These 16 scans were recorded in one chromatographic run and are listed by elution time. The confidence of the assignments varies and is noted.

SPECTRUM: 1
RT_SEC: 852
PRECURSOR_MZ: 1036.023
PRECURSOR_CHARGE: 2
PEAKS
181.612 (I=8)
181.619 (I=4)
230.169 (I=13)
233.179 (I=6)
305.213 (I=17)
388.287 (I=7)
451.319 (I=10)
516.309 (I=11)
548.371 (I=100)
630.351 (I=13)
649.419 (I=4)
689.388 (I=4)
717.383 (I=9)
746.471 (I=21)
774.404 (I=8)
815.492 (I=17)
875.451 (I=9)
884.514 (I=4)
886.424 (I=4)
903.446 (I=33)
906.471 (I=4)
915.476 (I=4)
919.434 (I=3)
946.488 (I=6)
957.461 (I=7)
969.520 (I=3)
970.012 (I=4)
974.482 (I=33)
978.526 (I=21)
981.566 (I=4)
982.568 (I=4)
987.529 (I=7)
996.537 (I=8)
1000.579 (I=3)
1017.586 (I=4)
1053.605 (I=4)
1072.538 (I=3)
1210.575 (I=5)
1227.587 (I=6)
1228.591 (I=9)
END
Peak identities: y1 +K[+304.2071] 451.319, y2 +P 548.371, y3 +T 649.419, y4 +P 746.471, b2 +[+304.2071]-PN 516.309, b3 +N 630.351, b4 +S 717.383, b5 +G 774.404, b6 +E 903.446, b7 +A 974.482, y5-H3PO4 815.492, b6-NH3 886.424, b7-NH3 957.461, b10-H3PO4 1227.587, a4 689.388, a6 875.451, a7 946.488, tag ion 305.213
Putative IDs:
1) [+304.2071]-PNNSGEAPSS[+79.9663]PTPK[+304.2071] (prob. 0.95)
2) [+304.2071]-PNNSGEAPS[+79.9663]SPTPK[+304.2071] (prob. 0.05)
Modifications: a TMTpro tag on the N-terminus, phosphorylation on S10 and a TMTpro tag on K14; Source protein: DNA ligase 3 (LIG3, P49916); Order not shown by the fragments: P1-N2, P8-S10

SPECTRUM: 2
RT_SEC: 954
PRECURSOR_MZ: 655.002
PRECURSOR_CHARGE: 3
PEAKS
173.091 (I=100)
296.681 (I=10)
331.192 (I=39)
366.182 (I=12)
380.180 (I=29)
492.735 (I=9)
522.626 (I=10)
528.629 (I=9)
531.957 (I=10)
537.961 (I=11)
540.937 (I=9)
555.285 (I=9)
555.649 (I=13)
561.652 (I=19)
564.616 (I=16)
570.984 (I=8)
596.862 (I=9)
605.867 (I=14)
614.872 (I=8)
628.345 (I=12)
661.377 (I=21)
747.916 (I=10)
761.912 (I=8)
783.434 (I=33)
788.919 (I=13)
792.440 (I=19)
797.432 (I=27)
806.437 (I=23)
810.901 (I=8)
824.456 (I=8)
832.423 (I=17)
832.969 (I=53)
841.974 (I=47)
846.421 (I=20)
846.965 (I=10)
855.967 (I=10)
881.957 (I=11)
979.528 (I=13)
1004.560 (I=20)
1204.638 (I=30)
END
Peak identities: y2 +PG 173.091, y11 979.528, y13 +PQ 1204.638, b2++ +[+304.2071]-MR 296.681, b3++ +S[+79.9663] 380.180, b5++ +PQ 492.735, b12++ 810.901, b13++ +A 846.421, b3-H3PO4 661.377, b3-H3PO4++ 331.192, b12-H3PO4++ 761.912, b13-H3PO4++ 797.432, b14-H3PO4++ 846.965
Putative IDs:
1) [+304.2071]-MRS[+79.9663]PQPARPGSAAVPG (prob. 0.90)
Modifications: a TMTpro tag on the N-terminus and phosphorylation on S3; Source protein: Isoform 2 of Synaptopodin (SYNPO, Q8N3V7-2); Order not shown by the fragments: M1-R2, P4-Q5, P6-A12, P15-G16

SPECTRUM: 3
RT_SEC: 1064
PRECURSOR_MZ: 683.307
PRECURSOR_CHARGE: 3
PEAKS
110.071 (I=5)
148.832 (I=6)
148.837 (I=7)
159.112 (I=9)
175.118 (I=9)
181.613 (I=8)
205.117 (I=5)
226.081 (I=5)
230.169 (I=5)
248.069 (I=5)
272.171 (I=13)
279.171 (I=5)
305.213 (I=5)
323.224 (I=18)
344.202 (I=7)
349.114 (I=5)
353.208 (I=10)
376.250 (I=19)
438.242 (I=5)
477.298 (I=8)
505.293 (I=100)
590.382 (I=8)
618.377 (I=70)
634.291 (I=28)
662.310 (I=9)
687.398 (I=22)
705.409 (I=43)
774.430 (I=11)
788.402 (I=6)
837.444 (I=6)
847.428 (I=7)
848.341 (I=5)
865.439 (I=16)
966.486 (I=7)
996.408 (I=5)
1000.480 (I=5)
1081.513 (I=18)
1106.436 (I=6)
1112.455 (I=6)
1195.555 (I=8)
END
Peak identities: y2 +VS 205.117, b1 +[+304.2071]-A 376.250, b2 +E 505.293, b3 +I 618.377, b4 +S 705.409, b5 +C[+57.0215] 865.439, b6 +T 966.486, b7 +D 1081.513, b8 +N 1195.555, b4-H2O 687.398, b5-H2O 847.428, a2 477.298, a3 590.382, a5 837.444, int(SC[+57.0215]) 248.069, int(SC[+57.0215]T) 349.114, tag ion 305.213
Putative IDs:
1) [+304.2071]-AEISC[+57.0215]TDNQDGTC[+57.0215]SVS (prob. 0.90)
Modifications: a TMTpro tag on the N-terminus, carbamidomethylation on C5 and carbamidomethylation on C13; Source protein: Filamin-A (FLNA, P21333); Order not shown by the fragments: Q9-S14, V15-S16

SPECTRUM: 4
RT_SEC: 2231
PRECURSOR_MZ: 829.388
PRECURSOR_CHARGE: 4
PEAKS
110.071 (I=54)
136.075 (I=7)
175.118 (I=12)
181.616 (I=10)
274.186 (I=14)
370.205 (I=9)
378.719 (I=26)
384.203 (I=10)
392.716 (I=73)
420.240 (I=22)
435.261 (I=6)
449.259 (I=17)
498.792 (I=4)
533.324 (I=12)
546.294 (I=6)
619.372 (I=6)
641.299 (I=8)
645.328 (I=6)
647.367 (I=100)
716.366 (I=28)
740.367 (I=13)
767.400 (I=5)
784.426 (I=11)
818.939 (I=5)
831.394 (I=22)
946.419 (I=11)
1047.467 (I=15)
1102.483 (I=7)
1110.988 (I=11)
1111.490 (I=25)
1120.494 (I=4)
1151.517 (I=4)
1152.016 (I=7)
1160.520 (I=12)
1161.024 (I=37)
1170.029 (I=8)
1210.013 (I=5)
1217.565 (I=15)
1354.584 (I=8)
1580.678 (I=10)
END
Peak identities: y1 +R 175.118, y2 +V 274.186, y5 +NQE 645.328, y6 +A 716.366, y7 +D 831.394, y8 +D 946.419, y9 +T 1047.467, y12 +GSY 1354.584, y14 +PE 1580.678, b1 +[+304.2071]-D 420.240, b2 +I 533.324, b3 +N 647.367, b4 +H 784.426, b4++ 392.716, b5++ +L 449.259, b6++ +V 498.792, y20-H3PO4++ 1110.988, y21-H3PO4++ 1160.520, b4-NH3 767.400, b4-NH3++ 384.203, b12-H3PO4++ 818.939, a3 619.372, imm. H 110.071, imm. Y 136.075, y20-H3PO4++ iso1 1111.490
Putative IDs:
1) [+304.2071]-DINHLVTQGRES[+79.9663]PEGSYTDDANQEVR (prob. 0.80)
2) [+304.2071]-DINHLVT[+79.9663]QGRESPEGSYTDDANQEVR (prob. 0.15)
Source protein: Formin-binding protein 1-like (FNBP1L, Q5T0N5)

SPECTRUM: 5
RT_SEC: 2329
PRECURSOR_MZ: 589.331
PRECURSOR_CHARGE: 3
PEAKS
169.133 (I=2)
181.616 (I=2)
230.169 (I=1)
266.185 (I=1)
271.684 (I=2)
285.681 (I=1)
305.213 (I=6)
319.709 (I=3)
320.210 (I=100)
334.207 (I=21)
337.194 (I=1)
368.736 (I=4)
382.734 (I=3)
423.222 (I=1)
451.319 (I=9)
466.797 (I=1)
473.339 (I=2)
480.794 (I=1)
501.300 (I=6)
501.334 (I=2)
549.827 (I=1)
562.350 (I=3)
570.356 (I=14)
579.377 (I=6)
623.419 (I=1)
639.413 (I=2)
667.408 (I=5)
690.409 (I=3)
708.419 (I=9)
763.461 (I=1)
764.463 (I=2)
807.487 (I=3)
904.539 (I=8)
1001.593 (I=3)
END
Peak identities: y1 +K[+304.2071] 451.319, y2 +Q 579.377, y3 +E 708.419, y4 +V 807.487, y5 +P 904.539, y6 +P 1001.593, y6++ 501.300, y7++ +P 549.827, b2 +[+304.2071]-PV 501.334, y2-NH3 562.350, y3-H2O 690.409, b3-H3PO4 570.356, b4-H3PO4 667.408, b5-H3PO4 764.463, a2 473.339, int(PPVE) 423.222, tag ion 305.213
Putative IDs:
1) [+304.2071]-PVS[+79.9663]PPPVEQK[+304.2071] (prob. 0.99)
Modifications: a TMTpro tag on the N-terminus, phosphorylation on S3 and a TMTpro tag on K10; Source protein: Nuclear receptor corepressor 1 (NCOR1, O75376); Order not shown by the fragments: P1-V2

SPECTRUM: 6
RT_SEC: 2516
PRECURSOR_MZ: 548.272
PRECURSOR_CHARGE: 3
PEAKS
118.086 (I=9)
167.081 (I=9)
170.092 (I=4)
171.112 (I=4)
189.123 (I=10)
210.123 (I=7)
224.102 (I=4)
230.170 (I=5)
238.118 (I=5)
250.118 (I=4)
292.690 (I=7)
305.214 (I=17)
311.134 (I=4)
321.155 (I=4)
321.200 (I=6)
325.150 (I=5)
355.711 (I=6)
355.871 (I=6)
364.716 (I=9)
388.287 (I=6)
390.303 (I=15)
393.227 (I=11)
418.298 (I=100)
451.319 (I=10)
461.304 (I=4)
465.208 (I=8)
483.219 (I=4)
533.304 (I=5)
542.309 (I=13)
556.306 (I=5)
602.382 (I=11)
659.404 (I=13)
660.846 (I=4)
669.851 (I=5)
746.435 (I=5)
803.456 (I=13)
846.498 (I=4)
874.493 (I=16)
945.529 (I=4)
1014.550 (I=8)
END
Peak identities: y1 +V 118.086, y2 +A 189.123, b1 +[+304.2071]-L 418.298, b3 +PS 602.382, b4 +G 659.404, b5 +S 746.435, b6 +G 803.456, b7 +A 874.493, b8 +A 945.529, y2-H2O 171.112, b9-H3PO4 1014.550, a1 390.303, a7 846.498, tag ion 305.214
Putative IDs:
1) [+304.2071]-LPSGSGAAS[+79.9663]PTGSAV (prob. 0.95)
Modifications: a TMTpro tag on the N-terminus and phosphorylation on S9; Source protein: Neuroblast differentiation-associated protein AHNAK (AHNAK, Q09666); Order not shown by the fragments: P2-S3, S9-S13

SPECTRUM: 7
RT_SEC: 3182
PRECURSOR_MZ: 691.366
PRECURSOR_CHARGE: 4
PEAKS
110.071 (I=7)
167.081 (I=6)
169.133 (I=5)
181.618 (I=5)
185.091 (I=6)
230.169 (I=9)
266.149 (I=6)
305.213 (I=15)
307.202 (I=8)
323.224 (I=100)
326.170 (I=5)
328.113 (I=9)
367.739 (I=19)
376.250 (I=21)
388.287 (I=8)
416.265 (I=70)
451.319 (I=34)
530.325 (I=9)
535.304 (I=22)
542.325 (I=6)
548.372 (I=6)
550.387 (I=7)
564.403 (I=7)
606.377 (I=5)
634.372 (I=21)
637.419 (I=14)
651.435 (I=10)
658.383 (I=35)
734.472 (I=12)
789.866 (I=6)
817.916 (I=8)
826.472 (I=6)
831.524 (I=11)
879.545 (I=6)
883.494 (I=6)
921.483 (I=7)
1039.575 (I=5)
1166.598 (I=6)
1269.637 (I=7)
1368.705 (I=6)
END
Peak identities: y1 +K[+304.2071] 451.319, y2 +V 550.387, y3 +S 637.419, y4 +P 734.472, y4++ 367.739, y5 +P 831.524, y5++ 416.265, b2 +[+304.2071]-PQ 530.325, b3 +Q 658.383, b5 +PQ 883.494, b8 +QEE 1269.637, b9 +V 1368.705, int(PS-H2O) 167.081, int(PS) 185.091, tag ion 305.213
Putative IDs:
1) [+304.2071]-PQQPQQEEVTS[+79.9663]PVVPPSVK[+304.2071] (prob. 0.80)
2) [+304.2071]-PQQPQQEEVT[+79.9663]SPVVPPSVK[+304.2071] (prob. 0.10)
Source protein: Nuclear receptor-binding protein (NRBP1, Q9UHY1)

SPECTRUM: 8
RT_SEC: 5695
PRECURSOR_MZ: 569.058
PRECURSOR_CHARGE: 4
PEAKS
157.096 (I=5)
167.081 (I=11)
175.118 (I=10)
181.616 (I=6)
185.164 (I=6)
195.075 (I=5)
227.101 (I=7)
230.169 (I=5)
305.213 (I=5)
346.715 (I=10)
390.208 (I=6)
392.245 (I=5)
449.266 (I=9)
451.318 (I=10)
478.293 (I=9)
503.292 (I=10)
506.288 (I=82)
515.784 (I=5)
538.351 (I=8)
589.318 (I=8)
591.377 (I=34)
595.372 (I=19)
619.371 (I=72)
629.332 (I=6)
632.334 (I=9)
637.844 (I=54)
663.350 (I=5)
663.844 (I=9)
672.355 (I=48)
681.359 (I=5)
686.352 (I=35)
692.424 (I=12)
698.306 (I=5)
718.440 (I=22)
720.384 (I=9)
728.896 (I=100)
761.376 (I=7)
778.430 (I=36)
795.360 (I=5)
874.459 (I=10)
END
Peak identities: y1 +R 175.118, y3 +TN 390.208, y4 +L 503.292, y5 +E 632.334, y6 +E 761.376, y7 +L 874.459, y8++ +R 515.784, y9++ +F 589.318, y10++ +P 637.844, b1 +[+304.2071]-S 392.245, b2 +G 449.266, b3 +G 506.288, b4 +I 619.371, b5 +V 718.440, y10-NH3++ 629.332, y11-H3PO4++ 672.355, y12-H3PO4++ 728.896, y13-H3PO4++ 778.430, a3 478.293, a4 591.377, tag ion 305.213
Putative IDs:
1) [+304.2071]-SGGIVIS[+79.9663]PFRLEELTNR picked at isotope +1 (prob. 0.99)
Modifications: a TMTpro tag on the N-terminus and phosphorylation on S7; Source protein: Coiled-coil domain-containing protein 6 (CCDC6, Q16204); Order not shown by the fragments: I6-S7, T15-N16

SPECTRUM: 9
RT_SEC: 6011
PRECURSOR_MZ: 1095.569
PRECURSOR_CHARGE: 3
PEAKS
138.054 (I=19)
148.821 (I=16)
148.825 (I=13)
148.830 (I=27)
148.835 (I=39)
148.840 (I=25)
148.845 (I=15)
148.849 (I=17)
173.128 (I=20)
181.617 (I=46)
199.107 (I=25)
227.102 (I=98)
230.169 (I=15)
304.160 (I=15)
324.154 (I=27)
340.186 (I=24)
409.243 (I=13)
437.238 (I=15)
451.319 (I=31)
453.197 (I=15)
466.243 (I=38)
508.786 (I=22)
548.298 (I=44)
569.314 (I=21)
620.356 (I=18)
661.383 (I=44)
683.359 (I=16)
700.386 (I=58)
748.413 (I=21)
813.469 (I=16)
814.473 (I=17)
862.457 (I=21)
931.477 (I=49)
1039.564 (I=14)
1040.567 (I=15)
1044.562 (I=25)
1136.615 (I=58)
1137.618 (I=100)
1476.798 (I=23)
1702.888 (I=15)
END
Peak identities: y6 700.386, y7 +L 813.469, y9 +PE 1039.564, y10 +P 1136.615, b2 +[+304.2071]-NE 548.298, b3 +L 661.383, b4 +S 748.413, b5 +N 862.457, y6-NH3 683.359, b6-H3PO4 931.477, b7-H3PO4 1044.562, int(PEP) 324.154, int(PEI) 340.186, int(PEIP) 437.238, int(PEPE) 453.197, y7 iso1 814.473, y9 iso1 1040.567
Putative IDs:
1) [+304.2071]-NELSNS[+79.9663]ILSLQPEPEIPPELPPPRPH (prob. 0.85)
Modifications: a TMTpro tag on the N-terminus and phosphorylation on S6; Source protein: Ras-related protein Rab-12 (RAB12, Q6IQ22); Order not shown by the fragments: N1-E2, S6-I16, P18-E19, P21-H26

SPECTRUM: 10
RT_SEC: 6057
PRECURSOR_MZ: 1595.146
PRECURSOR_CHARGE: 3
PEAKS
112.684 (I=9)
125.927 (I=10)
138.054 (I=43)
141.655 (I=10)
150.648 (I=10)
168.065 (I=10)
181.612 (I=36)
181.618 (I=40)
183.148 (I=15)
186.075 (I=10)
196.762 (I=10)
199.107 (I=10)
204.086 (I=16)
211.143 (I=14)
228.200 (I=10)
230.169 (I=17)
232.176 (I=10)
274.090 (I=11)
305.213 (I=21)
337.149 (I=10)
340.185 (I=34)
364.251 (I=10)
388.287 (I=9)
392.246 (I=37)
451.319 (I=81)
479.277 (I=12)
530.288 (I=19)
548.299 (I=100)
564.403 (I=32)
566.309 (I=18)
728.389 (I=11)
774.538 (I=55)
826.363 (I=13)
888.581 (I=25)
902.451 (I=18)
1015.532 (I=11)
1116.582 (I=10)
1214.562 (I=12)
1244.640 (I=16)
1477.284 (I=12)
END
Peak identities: y1 +K[+304.2071] 451.319, y2 +L 564.403, y4 +PL 774.538, y5 +N 888.581, b1 +[+304.2071]-S 392.246, b2 +S 479.277, b3-H3PO4 548.299, b5-H2O 826.363, b9-H2O 1214.562, a1 364.251, int(PI-CO) 183.148, int(PT) 199.107, int(PI) 211.143, int(PIE) 340.185, tag ion 305.213
Putative IDs:
1) [+304.2071]-SSS[+79.9663]PTSSLTQPIEMPTLSSSPTEERPTVGPGQQDNPLLK[+304.2071] picked at isotope +1 (prob. 0.20)
2) [+304.2071]-SSSPTS[+79.9663]SLTQPIEMPTLSSSPTEERPTVGPGQQDNPLLK[+304.2071] picked at isotope +1 (prob. 0.15)
3) [+304.2071]-SSSPTSS[+79.9663]LTQPIEMPTLSSSPTEERPTVGPGQQDNPLLK[+304.2071] picked at isotope +1 (prob. 0.10)
4) [+304.2071]-SSSPT[+79.9663]SSLTQPIEMPTLSSSPTEERPTVGPGQQDNPLLK[+304.2071] picked at isotope +1 (prob. 0.05)

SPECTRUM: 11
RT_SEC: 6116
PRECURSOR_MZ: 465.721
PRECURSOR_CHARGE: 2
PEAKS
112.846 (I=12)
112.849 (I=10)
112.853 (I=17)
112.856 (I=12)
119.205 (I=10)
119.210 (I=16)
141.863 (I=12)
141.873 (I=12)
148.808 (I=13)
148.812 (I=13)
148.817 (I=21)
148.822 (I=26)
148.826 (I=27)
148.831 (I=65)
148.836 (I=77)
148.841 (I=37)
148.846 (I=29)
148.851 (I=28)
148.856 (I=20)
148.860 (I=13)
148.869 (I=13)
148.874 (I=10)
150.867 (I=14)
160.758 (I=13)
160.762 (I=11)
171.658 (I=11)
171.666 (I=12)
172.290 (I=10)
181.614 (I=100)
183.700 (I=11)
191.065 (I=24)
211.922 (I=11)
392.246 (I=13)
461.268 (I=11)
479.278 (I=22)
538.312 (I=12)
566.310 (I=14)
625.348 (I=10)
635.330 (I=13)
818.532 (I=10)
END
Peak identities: none
Putative IDs: unassigned

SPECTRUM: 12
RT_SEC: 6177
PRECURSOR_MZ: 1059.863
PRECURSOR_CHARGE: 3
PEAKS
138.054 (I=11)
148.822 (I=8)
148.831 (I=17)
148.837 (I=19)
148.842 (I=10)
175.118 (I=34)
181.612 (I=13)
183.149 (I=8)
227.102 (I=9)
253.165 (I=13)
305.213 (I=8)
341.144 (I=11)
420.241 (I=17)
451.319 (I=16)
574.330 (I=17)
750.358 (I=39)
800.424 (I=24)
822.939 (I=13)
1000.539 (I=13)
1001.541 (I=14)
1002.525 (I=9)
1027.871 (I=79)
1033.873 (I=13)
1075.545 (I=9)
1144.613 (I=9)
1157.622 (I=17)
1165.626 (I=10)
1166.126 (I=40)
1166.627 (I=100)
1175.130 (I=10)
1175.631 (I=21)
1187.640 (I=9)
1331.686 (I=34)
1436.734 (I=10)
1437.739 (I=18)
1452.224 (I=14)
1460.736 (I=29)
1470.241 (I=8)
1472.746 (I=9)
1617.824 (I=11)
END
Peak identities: y1 +R 175.118, y5 574.330, y7 +PE 800.424, y9 +SL 1000.539, y13 1436.734, b1 +[+304.2071]-D 420.241, b4 +TND 750.358, y12-H2O 1331.686, y21-H3PO4++ 1165.626, int(PEN) 341.144, tag ion 305.213, y9 iso1 1001.541
Putative IDs:
1) [+304.2071]-DTNDLRPLFS[+79.9663]PTSYSVSLPENTAIR (prob. 0.75)
2) [+304.2071]-DTNDLRPLFSPT[+79.9663]SYSVSLPENTAIR (prob. 0.05)
3) [+304.2071]-DTNDLRPLFSPTSYS[+79.9663]VSLPENTAIR (prob. 0.05)
Source protein: Protocadherin Fat 1 (FAT1, Q14517)

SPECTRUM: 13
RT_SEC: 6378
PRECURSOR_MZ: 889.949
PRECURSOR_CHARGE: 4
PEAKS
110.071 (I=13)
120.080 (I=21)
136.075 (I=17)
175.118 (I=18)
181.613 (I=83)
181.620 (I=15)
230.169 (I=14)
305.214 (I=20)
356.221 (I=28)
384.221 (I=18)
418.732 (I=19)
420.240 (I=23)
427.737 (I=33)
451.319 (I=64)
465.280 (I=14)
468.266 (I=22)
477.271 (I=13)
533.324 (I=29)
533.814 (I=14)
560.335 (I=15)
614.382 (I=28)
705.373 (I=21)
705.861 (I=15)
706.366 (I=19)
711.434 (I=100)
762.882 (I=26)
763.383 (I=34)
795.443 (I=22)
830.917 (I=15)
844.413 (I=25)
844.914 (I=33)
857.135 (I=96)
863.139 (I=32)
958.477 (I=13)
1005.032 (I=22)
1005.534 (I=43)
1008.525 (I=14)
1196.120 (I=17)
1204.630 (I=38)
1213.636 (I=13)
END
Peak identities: y1 +K[+304.2071] 451.319, y2 +Y 614.382, y3 +P 711.434, y3++ 356.221, b1 +[+304.2071]-D 420.240, b2 +L 533.324, b4++ +PH 384.221, b5++ +S 427.737, b6++ +V 477.271, b7++ +I 533.814, b10++ +DND 705.861, b11++ +N 762.882, b12++ +Y 844.413, b5-H2O++ 418.732, b6-H2O++ 468.266, imm. H 110.071, imm. F 120.080, imm. Y 136.075, tag ion 305.214, b10++ iso1 706.366, b11++ iso1 763.383, b12++ iso1 844.914
Putative IDs:
1) [+304.2071]-DLPHSVIDNDNYLNFSSLSS[+79.9663]GALPYK[+304.2071] picked at isotope +2 (prob. 0.20)
2) [+304.2071]-DLPHSVIDNDNYLNFSSLS[+79.9663]SGALPYK[+304.2071] picked at isotope +2 (prob. 0.20)
3) [+304.2071]-DLPHSVIDNDNYLNFS[+79.9663]SLSSGALPYK[+304.2071] picked at isotope +2 (prob. 0.20)
4) [+304.2071]-DLPHSVIDNDNYLNFSS[+79.9663]LSSGALPYK[+304.2071] picked at isotope +2 (prob. 0.15)

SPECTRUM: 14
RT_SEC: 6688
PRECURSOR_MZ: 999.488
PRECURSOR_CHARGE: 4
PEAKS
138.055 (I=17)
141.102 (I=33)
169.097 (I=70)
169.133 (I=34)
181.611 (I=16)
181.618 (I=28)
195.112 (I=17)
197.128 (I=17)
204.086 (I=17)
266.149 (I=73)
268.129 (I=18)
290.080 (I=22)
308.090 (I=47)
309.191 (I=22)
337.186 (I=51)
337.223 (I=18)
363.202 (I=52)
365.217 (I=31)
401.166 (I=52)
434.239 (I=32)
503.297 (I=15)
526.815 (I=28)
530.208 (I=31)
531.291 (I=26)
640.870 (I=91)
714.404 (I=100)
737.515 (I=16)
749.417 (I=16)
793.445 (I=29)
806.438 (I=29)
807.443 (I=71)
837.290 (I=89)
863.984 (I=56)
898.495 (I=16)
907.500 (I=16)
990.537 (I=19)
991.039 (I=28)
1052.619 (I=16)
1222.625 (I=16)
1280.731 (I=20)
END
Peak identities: y2 +C[+57.0215]E 308.090, y7 837.290, b1 +[+304.2071]-K[+304.2071] 737.515, b4 +AED 1052.619, b4++ 526.815, b6 +LD 1280.731, b6++ 640.870, b7++ +F 714.404, b8++ +W 807.443, b9++ +L 863.984, b10++ +S 907.500, y2-H2O 290.080, b10-H2O++ 898.495, int(PA-CO) 141.102, int(PA) 169.097, int(PV-CO) 169.133, int(PP) 195.112, int(PV) 197.128, int(PPA) 266.149, int(PAPA) 337.186, int(PPPA) 363.202, int(PAPV) 365.217, int(PSTD) 401.166, int(PPAPA) 434.239, int(PSTDE) 530.208, int(PPPAPA) 531.291
Putative IDs:
1) [+304.2071]-K[+304.2071]AEDLDFWLSTT[+79.9663]PPPAPAPAPAPVPSTDEC[+57.0215]E (prob. 0.60)
2) [+304.2071]-K[+304.2071]AEDLDFWLS[+79.9663]TTPPPAPAPAPAPVPSTDEC[+57.0215]E (prob. 0.15)
3) [+304.2071]-K[+304.2071]AEDLDFWLST[+79.9663]TPPPAPAPAPAPVPSTDEC[+57.0215]E (prob. 0.10)
Source protein: Isoform 2 of AP-3 complex subunit delta-1 (AP3D1, O14617-2)

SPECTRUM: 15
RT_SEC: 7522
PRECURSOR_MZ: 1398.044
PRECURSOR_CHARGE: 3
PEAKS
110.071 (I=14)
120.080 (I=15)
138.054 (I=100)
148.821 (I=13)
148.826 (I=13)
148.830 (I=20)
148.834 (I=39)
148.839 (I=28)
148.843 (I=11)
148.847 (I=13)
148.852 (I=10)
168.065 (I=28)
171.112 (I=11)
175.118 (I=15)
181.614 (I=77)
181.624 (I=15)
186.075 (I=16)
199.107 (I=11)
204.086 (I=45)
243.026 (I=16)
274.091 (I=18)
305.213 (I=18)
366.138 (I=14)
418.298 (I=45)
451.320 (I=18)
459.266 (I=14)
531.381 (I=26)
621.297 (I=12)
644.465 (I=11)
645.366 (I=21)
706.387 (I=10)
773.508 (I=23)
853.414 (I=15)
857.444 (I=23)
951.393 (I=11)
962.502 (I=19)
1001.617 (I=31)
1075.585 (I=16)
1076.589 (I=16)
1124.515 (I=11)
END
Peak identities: y1 +R 175.118, y5 459.266, y7 +SV 645.366, y9 +PD 857.444, b1 +[+304.2071]-L 418.298, b2 +I 531.381, b3 +L 644.465, b4 +E 773.508, b6 +LD 1001.617, b16-H2O++ 1075.585, imm. H 110.071, imm. F 120.080, tag ion 305.213
Putative IDs:
1) [+304.2071]-LILELDPTFEPIPTHM[+15.9949]NALGSQANGSVS[+79.9663]PDSVGGGLR picked at isotope +2 (prob. 0.55)
2) [+304.2071]-LILELDPTFEPIPTHM[+15.9949]NALGSQANGS[+79.9663]VSPDSVGGGLR picked at isotope +2 (prob. 0.10)
3) [+304.2071]-LILELDPT[+79.9663]FEPIPTHM[+15.9949]NALGSQANGSVSPDSVGGGLR picked at isotope +2 (prob. 0.10)
4) [+304.2071]-LILELDPTFEPIPTHM[+15.9949]NALGS[+79.9663]QANGSVSPDSVGGGLR picked at isotope +2 (prob. 0.05)
Source protein: Tensin-3 (TNS3, Q68CZ2)

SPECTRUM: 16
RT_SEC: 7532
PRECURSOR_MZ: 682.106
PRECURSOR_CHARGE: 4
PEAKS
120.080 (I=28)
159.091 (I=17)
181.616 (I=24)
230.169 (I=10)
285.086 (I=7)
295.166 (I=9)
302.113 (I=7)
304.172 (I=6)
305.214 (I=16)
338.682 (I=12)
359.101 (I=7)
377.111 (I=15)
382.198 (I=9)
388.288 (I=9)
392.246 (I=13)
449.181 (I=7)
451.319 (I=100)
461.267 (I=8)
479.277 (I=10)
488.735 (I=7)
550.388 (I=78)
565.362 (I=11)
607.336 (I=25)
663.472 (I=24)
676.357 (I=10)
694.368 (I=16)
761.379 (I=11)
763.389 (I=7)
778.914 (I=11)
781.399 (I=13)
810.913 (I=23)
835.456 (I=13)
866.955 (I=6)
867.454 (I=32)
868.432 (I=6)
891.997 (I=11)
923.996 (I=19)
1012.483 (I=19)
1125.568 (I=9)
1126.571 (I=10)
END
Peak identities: y1 +K[+304.2071] 451.319, y2 +V 550.388, y3 +L 663.472, b1 +[+304.2071]-S 392.246, b2 +S 479.277, b3 +Q 607.336, b4 +S 694.368, b5 +S 781.399, b6 +S 868.432, b8 +SG 1012.483, b9 +I 1125.568, b2-H2O 461.267, b4-H2O 676.357, b5-H2O 763.389, int(WD) 302.113, int(C[+57.0215]TD-H2O) 359.101, int(C[+57.0215]TD) 377.111, int(DFW) 449.181, imm. F 120.080, imm. W 159.091, tag ion 305.214, b9 iso1 1126.571
Putative IDs:
1) [+304.2071]-SSQSSSSGIC[+57.0215]TDFWDLLVK[+304.2071] (prob. 0.99)
Modifications: a TMTpro tag on the N-terminus, carbamidomethylation on C10 and a TMTpro tag on K19; Source protein: E3 ubiquitin-protein ligase HUWE1 (HUWE1, Q7Z6Z7); Order not shown by the fragments: S7-G8, C10-L16

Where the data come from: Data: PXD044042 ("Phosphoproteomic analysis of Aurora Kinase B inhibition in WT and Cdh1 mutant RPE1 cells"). The specimen is from Homo sapiens. The sample: strain: RPE1; material: cells; tmt mix: wild type and Cdh1 mutant, barasertib and untreated. Proteins were digested with trypsin. Precursors were fragmented using HCD; instrument: Orbitrap Eclipse.